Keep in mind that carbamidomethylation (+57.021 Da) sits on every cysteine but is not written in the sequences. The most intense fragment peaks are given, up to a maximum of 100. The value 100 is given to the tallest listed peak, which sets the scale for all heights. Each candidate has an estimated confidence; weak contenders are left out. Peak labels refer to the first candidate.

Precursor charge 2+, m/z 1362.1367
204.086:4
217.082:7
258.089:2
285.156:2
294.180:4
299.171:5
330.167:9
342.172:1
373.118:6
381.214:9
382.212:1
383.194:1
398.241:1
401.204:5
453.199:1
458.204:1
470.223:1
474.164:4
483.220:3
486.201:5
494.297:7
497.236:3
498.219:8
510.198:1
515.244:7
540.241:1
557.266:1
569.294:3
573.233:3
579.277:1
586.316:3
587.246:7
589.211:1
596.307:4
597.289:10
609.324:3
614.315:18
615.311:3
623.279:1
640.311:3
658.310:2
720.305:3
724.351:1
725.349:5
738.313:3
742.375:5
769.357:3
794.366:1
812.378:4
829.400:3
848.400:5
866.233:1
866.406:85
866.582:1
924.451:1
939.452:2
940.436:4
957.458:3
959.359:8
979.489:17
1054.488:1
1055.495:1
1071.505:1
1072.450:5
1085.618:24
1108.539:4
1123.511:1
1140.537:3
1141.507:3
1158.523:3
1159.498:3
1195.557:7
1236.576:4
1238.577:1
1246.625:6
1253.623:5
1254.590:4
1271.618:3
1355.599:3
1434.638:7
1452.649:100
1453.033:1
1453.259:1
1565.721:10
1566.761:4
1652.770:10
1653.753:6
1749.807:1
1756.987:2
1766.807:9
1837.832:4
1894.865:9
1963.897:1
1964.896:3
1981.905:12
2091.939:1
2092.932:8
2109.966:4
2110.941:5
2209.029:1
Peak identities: 294.180 y2, 381.214 y3, 494.297 y4, 609.324 y5, 769.357 y6, 866.406 y7, 979.489 y8, 1108.539 y9, 1195.557 y10, 1355.599 y11, 1452.649 y12, 1565.721 y13, 1652.770 y14, 1766.807 y15, 1837.832 y16, 1894.865 y17, 1981.905 y18, 2109.966 y19, 1055.495 y19^2, 2209.029 y20, 217.082 b2, 330.167 b3, 401.204 b4, 515.244 b5, 614.315 b6, 742.375 b7, 829.400 b8, 957.458 b10, 1071.505 b11, 1158.523 b12, 1271.618 b13, 848.400 y7-18, 1434.638 y12-18, 1749.807 y15-17, 1963.897 y18-18, 1964.896 y18-17, 2091.939 y19-18, 2092.932 y19-17, 383.194 b4-18, 497.236 b5-18, 498.219 b5-17, 596.307 b6-18, 597.289 b6-17, 724.351 b7-18, 725.349 b7-17, 812.378 b8-17, 939.452 b10-18, 940.436 b10-17, 1054.488 b11-17, 1140.537 b12-18, 1141.507 b12-17, 1253.623 b13-18, 1254.590 b13-17, 586.316 a6, 258.089 int. PC, 285.156 int. ANV, 299.171 int. IAN, 373.118 int. PCD, 398.241 int. IANV, 458.204 int. SLPC, 474.164 int. PCSE, 486.201 int. LPCD, 573.233 int. PCDLS, 587.246 int. PCSEL, 720.305 int. PCDLSF
Best hit: SEIANVQSGANSLPCSELPCDLSFK
How sure: 99%
Alternative assignments: none found
Chemical formula: C114H183N31O42S2
Calculated mass: 2722.2578 Da
Precursor mass error: +0.4 ppm
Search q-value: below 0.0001
Species: Mus musculus

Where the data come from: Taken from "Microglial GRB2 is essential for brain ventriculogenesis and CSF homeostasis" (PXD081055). Organism: Mus musculus. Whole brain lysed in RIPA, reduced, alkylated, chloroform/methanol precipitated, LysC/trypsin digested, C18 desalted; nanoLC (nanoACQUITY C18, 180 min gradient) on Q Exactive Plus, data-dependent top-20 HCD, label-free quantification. The sample: material: whole brain; genotype: microglia-specific Grb2 knockout (Cx3cr1-Cre Grb2 fl/fl); health: hydrocephalus. The digestion used trypsin. The instrument in this experiment was Q Exactive Plus; ions were fragmented by HCD.